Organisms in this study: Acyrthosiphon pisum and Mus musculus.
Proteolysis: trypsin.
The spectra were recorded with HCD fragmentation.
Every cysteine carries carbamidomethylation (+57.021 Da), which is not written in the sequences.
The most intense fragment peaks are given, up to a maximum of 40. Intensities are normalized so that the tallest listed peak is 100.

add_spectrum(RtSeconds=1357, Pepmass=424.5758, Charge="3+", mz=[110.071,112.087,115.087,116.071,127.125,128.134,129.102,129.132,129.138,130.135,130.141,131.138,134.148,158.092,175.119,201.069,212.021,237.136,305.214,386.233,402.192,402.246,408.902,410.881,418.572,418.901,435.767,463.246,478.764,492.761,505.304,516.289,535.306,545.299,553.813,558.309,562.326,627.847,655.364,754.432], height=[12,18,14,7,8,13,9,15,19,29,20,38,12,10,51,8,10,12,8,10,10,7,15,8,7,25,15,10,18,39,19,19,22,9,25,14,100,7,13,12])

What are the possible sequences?
MNRVVRNNLR
Match confidence: near certain, 99%

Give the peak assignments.
imm(R-NH3) 112.087, y1-NH3 158.092, y1 175.119, y6^2 386.233, b3 402.192, y3 402.246, precursor-H2O^3 418.572, precursor-NH3^3 418.901, y7^2 435.767, b8^2 492.761, y8-NH3^2 505.304, y4 516.289, y9-NH3^2 562.326, y5-NH3 655.364, y6-NH3 754.432

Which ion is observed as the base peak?
m/z 562.326 is y9-NH3^2: the last 9 residues (NRVVRNNLR), charge 2+ after loss of ammonia.

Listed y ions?
y1, y3, y4, y6 and y7.

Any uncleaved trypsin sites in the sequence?
It contains 2, located after R3 and R6.

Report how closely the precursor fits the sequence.
The m/z should be 424.5753 in theory, so the error is +1.2 ppm.